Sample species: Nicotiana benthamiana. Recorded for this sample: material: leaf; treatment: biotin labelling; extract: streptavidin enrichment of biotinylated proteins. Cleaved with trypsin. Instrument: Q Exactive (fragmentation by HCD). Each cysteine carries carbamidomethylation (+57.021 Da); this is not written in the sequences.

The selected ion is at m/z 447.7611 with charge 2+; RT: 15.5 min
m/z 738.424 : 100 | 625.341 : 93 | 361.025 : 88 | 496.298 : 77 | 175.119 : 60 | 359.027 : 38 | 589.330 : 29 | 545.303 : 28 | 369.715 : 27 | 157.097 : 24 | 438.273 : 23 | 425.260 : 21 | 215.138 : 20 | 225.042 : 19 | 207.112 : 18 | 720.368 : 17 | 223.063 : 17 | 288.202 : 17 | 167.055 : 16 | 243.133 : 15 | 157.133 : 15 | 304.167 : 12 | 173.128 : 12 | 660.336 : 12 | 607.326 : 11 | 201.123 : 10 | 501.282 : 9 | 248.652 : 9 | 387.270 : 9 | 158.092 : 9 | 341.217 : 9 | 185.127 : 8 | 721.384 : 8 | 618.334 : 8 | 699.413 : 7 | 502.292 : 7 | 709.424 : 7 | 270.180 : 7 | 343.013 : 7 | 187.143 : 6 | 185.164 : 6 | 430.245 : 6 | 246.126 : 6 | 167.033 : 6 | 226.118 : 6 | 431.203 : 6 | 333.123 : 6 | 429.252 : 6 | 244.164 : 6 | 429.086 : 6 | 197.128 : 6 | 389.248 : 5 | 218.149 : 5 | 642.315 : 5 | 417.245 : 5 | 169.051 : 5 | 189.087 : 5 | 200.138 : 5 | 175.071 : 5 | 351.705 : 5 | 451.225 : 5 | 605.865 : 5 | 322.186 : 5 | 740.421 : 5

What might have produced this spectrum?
{"GVLEAHLR": "high, 99%"}

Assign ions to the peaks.
738.424 y6, 625.341 y5, 496.298 y4, 175.119 y1, 369.715 y6^2+, 157.097 b2, 425.260 y3, 215.138 internal LE-CO, 288.202 y2, 243.133 internal LE, 248.652 y4^2+, 158.092 y1-NH3, 270.180 b3, 322.186 internal AHL

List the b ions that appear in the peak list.
b2 and b3.

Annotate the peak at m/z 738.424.
Ion: y6. m/z: 738.424. Corresponds to the last 6 residues (LEAHLR), charge 1+.